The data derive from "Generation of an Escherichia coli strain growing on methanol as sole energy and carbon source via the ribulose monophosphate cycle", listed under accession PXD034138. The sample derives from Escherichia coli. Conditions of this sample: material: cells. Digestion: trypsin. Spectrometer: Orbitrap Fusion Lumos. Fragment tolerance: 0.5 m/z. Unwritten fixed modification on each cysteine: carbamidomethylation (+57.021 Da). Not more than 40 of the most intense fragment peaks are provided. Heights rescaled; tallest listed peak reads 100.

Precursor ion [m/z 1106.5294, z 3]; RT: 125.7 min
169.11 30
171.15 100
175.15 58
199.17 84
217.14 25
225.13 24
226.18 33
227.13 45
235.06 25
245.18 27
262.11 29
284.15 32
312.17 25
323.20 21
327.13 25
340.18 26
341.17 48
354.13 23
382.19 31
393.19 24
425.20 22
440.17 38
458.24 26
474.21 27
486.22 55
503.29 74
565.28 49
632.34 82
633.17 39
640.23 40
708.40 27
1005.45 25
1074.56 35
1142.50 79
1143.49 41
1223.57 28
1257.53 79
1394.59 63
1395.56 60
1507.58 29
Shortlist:
  VVVGPANYFSHPGSFNHLHDFFTDEQLSR, 90%
Chemical formula: C152H213N41O44
Calculated monoisotopic mass: 3316.5690 Da
Explained intensity: 57%
Backbone bonds with an ion: 11 of 28
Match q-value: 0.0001
Protein match: Hydroxycarboxylate dehydrogenase A (hcxA, P45579)
Residues: 8-36
Organism: Escherichia coli
Peak identities: 175.15 (y1 +R), 262.11 (y2 +S), 503.29 (y4 +QL), 632.34 (y5 +E), 425.20 (y7++ +TD), 1142.50 (y9 +FF), 1257.53 (y10 +D), 1394.59 (y11 +H), 1507.58 (y12 +L), 199.17 (b2 +VV), 474.21 (b9++), 245.18 (y2-NH3), 486.22 (y4-NH3), 171.15 (a2), 633.17 (y5 iso1), 1143.49 (y9 iso1), 1395.56 (y11 iso1)